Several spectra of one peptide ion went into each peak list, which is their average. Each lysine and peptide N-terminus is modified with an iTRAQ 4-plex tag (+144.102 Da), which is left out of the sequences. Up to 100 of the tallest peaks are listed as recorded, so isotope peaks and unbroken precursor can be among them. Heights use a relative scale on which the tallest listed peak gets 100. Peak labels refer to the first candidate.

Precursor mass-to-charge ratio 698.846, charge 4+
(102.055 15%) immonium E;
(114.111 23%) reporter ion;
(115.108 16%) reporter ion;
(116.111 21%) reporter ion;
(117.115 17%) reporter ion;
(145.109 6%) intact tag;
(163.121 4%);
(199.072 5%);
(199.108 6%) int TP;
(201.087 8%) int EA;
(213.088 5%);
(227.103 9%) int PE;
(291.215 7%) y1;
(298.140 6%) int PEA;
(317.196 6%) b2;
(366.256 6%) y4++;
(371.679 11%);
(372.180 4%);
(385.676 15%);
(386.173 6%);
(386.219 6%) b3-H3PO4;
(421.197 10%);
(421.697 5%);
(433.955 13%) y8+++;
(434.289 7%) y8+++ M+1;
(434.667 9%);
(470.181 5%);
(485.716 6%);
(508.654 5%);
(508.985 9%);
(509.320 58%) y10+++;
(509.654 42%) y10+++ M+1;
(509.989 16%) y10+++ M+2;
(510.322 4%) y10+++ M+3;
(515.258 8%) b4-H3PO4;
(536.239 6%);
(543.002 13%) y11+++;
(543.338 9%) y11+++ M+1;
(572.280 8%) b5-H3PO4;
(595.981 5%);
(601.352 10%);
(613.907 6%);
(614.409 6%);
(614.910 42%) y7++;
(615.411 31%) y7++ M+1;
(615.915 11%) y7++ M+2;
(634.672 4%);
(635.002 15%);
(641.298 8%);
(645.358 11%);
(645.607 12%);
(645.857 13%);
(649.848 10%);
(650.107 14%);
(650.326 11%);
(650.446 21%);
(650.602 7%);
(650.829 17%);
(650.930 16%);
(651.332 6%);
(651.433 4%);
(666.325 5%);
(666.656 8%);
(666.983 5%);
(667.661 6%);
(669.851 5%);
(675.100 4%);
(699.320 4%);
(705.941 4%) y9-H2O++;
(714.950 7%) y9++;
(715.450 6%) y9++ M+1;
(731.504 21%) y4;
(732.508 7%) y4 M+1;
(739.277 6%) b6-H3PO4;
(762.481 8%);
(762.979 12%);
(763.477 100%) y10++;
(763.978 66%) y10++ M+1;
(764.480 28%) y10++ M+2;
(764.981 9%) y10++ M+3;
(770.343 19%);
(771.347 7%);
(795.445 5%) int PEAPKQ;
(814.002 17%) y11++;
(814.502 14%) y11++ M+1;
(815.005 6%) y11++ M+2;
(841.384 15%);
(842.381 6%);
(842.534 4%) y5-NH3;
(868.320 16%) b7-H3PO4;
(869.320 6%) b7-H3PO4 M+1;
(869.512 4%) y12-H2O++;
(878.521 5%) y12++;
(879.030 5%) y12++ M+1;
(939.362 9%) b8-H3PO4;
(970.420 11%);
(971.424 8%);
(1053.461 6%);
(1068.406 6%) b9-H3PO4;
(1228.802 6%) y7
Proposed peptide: TAS[+79.9663]EGS[+79.9663]EAETPEAPKQPAKK - probable, 95%
Mods: phosphorylation on S3 and phosphorylation on S6
Calculated mass: 2791.3529 Da
Intensity explained: 64%
Residues the ladder does not order: T1-A2, S3-A8, P14-Q16, P17-K19

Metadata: In terms of species, the sample is from Mus musculus. Peptide fragmentation: HCD.